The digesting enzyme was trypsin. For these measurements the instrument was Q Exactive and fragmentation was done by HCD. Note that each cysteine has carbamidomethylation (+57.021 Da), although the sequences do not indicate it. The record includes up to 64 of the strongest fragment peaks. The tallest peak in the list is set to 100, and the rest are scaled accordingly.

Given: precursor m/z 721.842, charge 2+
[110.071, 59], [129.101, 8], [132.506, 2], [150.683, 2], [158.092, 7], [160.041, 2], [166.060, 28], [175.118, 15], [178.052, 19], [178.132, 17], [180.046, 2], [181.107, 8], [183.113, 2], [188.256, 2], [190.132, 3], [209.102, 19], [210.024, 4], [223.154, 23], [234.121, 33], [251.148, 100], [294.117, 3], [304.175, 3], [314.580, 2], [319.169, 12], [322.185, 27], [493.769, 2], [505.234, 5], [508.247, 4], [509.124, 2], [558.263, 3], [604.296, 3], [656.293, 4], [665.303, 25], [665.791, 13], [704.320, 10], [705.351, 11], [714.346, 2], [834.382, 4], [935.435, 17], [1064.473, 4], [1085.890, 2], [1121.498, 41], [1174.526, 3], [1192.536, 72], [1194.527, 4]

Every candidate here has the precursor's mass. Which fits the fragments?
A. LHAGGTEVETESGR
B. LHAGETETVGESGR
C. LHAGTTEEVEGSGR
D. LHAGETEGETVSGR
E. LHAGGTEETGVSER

Answer: B

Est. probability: 99%
Explained peaks: y1 (175.118) | y3 (319.169) | y5 (505.234) | y6 (604.296) | y7 (705.351) | y8 (834.382) | y9 (935.435) | y10 (1064.473) | y11 (1121.498) | y12 (1192.536) | y13^2 (665.303) | b2 (251.148) | b3 (322.185) | b5 (508.247) | y1-NH3 (158.092) | y12-H2O (1174.526) | y13-H2O^2 (656.293) | b3-H2O (304.175) | a2 (223.154) | HA-CO internal (181.107) | HA internal (209.102) | H immonium (110.071)